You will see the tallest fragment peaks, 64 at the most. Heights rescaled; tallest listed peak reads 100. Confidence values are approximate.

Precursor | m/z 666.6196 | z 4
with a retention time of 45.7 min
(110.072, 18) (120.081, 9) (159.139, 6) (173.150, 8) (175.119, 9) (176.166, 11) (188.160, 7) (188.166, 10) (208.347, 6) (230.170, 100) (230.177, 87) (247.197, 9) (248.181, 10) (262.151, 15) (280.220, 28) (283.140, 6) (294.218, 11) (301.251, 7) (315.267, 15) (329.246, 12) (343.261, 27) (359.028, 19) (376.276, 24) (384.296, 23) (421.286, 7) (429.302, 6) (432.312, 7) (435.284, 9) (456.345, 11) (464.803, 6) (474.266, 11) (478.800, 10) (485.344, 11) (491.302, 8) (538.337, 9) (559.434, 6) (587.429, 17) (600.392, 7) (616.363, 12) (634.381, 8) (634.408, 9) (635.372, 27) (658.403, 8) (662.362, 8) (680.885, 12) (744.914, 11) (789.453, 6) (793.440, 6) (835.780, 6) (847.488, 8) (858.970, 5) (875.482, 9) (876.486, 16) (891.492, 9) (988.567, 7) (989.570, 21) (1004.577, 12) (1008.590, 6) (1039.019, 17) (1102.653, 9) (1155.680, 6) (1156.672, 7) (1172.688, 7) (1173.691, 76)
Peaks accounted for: y1 = 376.276; y2 = 491.302; y5(2+) = 474.266; y15(2+) = 1039.019; b1 = 587.429; b1(2+) = 294.218; b4(2+) = 435.284; b5(2+) = 478.800; b7(2+) = 616.363; b8(2+) = 680.885; b9(2+) = 744.914; b11(2+) = 858.970; y4-17 = 793.440; a1 = 559.434; p-17(4+) = 662.362; PGQ internal = 283.140; imm. H = 110.072; imm. F = 120.081; intact tag = 230.170
Possible sequences:
1) (tmt)-K(tmt)PGQSFQEQVEHYRDK(tmt) | 99%
Formula: C110[13C]12H190N29[15N]3O34
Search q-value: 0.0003
Protein match: U2 snRNP-associated SURP motif-containing protein (U2SURP, O15042)
Taxon: Homo sapiens
Observed mass: 2662.449 Da

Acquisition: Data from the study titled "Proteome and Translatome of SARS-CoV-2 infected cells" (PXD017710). The sample was prepared from Homo sapiens. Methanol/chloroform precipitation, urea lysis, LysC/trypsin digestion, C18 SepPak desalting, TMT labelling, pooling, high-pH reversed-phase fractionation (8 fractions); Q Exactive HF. Recorded for this sample: run type: fraction series; material: cells; fraction: 5. Proteolytic enzyme: trypsin. Setup: Q Exactive HF, HCD.